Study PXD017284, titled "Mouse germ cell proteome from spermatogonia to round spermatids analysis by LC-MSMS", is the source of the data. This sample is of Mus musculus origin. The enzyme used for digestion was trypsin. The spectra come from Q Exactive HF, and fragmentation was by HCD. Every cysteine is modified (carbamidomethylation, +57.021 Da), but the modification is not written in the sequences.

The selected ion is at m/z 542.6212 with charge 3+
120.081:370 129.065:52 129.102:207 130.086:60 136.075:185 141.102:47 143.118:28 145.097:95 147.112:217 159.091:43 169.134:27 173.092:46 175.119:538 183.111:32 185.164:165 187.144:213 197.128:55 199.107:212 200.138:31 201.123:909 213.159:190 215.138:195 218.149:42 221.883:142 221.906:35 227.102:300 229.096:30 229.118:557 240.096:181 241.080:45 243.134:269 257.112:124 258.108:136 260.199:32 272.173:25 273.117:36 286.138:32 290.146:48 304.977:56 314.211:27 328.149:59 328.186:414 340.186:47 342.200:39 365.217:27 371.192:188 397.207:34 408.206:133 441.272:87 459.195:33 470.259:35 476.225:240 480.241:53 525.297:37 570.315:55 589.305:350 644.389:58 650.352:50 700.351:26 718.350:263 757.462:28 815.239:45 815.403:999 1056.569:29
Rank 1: DLVLEQIPEIWDR - 99%
Molecular formula: C74H116N18O23
Calculated mass: 1624.8461 Da
Precursor error: -2.6 ppm
Share of listed intensity explained: 71%
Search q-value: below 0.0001
Taxon: Mus musculus
Neutral mass: 1624.842 Da
Order not fixed by the main ion series: D1-L2, Q6-I7
Labelled peaks: [(159.091, "W immonium"), (175.119, "y(1)"), (185.164, "internal-LV-CO"), (199.107, "internal-PE-CO"), (201.123, "a(2)"), (213.159, "internal-LV"), (215.138, "internal-LE-CO"), (227.102, "internal-PE"), (229.118, "b(2)"), (240.096, "internal-EQ-H2O"), (243.134, "internal-LE"), (258.108, "internal-EQ"), (273.117, "y(2)-NH3"), (290.146, "y(2)"), (328.186, "b(3)"), (340.186, "internal-IPE"), (342.200, "internal-VLE"), (371.192, "internal-LEQ"), (408.206, "y(6)(2+)"), (441.272, "b(4)"), (459.195, "y(3)-NH3"), (470.259, "internal-VLEQ"), (476.225, "y(3)"), (570.315, "b(5)"), (589.305, "y(4)"), (718.350, "y(5)"), (815.403, "y(6)")]